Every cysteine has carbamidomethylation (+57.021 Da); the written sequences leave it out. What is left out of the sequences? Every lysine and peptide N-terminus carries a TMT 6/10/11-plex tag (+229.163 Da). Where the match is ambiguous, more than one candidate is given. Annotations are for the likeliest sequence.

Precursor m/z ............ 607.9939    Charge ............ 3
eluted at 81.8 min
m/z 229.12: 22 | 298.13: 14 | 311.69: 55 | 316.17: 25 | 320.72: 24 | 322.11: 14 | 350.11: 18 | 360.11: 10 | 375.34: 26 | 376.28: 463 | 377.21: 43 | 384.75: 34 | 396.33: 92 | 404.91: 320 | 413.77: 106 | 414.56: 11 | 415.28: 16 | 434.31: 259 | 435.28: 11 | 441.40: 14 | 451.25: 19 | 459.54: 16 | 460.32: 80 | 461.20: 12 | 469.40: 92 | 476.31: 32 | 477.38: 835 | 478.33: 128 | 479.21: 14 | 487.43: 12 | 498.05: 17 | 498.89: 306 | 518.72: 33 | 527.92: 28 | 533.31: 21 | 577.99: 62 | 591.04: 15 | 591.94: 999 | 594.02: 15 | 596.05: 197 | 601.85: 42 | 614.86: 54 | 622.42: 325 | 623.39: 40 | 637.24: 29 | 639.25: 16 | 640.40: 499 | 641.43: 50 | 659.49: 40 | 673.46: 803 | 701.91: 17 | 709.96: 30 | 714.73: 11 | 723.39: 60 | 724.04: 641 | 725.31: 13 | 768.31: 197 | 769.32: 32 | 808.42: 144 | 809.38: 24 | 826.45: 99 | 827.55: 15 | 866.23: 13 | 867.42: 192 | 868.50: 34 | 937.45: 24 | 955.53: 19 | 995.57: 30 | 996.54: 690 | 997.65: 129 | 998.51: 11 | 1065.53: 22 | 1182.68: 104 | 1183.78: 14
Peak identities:
y1 +K 376.28
y2 +T 477.38
y3 +Y 640.40
y3++ 320.72
y4 +W 826.45
y4++ 413.77
y5 +E 955.53
y6++ +V 527.92
y9++ +PYM 723.39
b3 +FPY 637.24
b4 +M 768.31
b5 +V 867.42
b5++ 434.31
b6 +E 996.54
b6++ 498.89
b7 +W 1182.68
b7++ 591.94
b8++ +Y 673.46
b9++ +T 724.04
y2-NH3 460.32
y3-H2O 622.42
y4-H2O 808.42
y5-H2O++ 469.40
y2-NH3 isotope 461.20
y3 isotope 641.43
b4 isotope 769.32
y4-H2O isotope 809.38
y4 isotope 827.55
b5 isotope 868.50
b6 isotope 997.65
b7 isotope 1183.78
Sequence: FPYMVEWYTK
Match confidence: almost certain, 99%
PTMs: only the fixed ones; Molecular formula: C84[13C]8H130N14[15N]2O20S; Calculated mass: 1820.9577 Da; Error: +1.2 ppm; Bond coverage: 8 of 9; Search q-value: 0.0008; Neutral mass: 1820.960 Da; Stretches of unproven order: P2-Y3

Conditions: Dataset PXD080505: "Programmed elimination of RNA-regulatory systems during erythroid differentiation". Organisms in this study: Homo sapiens and Mus musculus. Recorded for this sample: material: sorted blood reticulocytes; method: TMT multiplexed, SPS-MS3 with FAIMS; fraction: BPRP fraction 09. Proteolysis: trypsin. Method used for fragmentation: CID. Fragment masses are of low resolution, good to about 0.5 m/z.